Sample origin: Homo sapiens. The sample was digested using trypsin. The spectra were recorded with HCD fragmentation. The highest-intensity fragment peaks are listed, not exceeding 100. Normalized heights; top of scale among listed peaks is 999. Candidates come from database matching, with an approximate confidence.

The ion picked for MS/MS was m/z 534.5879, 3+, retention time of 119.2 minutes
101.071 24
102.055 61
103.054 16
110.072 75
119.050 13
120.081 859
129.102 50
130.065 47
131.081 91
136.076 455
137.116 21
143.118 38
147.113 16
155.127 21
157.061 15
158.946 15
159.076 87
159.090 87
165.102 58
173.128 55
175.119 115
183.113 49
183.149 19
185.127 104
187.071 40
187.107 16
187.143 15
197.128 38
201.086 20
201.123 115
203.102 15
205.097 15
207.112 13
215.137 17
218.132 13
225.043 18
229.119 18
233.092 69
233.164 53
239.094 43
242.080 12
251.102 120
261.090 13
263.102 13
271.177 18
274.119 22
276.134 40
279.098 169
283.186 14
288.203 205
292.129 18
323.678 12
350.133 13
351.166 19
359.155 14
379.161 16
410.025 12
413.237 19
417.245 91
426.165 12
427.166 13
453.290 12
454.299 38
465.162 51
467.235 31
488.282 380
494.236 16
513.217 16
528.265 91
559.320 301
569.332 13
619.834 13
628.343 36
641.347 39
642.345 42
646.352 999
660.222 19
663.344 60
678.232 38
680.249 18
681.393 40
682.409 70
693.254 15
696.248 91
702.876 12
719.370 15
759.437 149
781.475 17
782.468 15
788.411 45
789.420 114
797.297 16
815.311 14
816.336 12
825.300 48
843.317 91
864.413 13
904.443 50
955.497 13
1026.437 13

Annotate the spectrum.
175.119: y1
288.203: y2
417.245: y3
488.282: y4
559.320: y5
646.352: y6
323.678: y6++
759.437: y7
279.098: b2
350.133: b3
465.162: b4
696.248: b7
843.317: b8
271.177: y2-NH3
628.343: y6-H2O
261.090: b2-H2O
678.232: b7-H2O
825.300: b8-H2O
251.102: a2
131.081: int(SA-CO)
159.076: int(SA)
173.128: int(IS-CO)
183.113: int(IS-H2O)
187.071: int(DA)
201.086: int(AE)
201.123: int(IS)
205.097: int(GF)
274.119: int(SGF-H2O)
292.129: int(SGF)
359.155: int(SAAE)
379.161: int(SSGF)
102.055: imm. E
120.081: imm. F
136.076: imm. Y

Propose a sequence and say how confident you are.
YDADSSGFISAAELR, 0.99

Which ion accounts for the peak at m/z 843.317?
The peak at m/z 843.317 is the ion b8, which here means the first 8 residues (YDADSSGF), charge 1+.

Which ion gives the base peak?
The ion y6 accounts for m/z 646.352: the last 6 residues (SAAELR), charge 1+.